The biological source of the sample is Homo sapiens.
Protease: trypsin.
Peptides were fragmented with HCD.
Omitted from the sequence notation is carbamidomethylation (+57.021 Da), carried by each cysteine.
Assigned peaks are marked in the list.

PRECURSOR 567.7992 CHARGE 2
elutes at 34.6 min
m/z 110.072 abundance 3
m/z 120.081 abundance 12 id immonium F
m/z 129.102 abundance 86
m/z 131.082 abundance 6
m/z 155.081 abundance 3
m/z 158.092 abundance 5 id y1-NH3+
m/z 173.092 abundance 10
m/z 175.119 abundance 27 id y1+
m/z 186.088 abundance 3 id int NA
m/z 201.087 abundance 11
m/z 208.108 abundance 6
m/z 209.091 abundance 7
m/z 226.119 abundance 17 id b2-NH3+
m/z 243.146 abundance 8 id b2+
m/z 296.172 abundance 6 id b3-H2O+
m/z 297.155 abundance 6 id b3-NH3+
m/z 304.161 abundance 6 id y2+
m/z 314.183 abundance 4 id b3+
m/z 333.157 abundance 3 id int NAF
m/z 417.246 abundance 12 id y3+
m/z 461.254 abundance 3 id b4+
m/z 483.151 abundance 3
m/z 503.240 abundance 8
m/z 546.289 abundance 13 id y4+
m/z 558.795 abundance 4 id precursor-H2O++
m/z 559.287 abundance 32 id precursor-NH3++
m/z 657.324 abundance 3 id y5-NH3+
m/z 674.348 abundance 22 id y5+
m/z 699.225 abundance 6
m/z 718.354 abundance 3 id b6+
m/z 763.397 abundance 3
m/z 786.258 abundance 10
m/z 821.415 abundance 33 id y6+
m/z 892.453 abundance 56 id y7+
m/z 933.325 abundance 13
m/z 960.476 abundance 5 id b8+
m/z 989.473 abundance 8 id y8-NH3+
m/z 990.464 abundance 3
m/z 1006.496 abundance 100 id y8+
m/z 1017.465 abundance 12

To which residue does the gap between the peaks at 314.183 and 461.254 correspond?
Gap 147.071: phenylalanine (F), residue mass 147.068.

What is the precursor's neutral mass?
That works out to 1133.584 Da: (m/z − 1.00728) × 2.

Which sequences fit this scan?
1) KNAFQELQ[Deamidated]R	firm

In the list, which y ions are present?
y1, y2, y3, y4, y5, y6, y7 and y8.

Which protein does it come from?
Disintegrin and metalloproteinase domain-containing protein 33 (ADAM33, Q9BZ11), residues 644 to 652.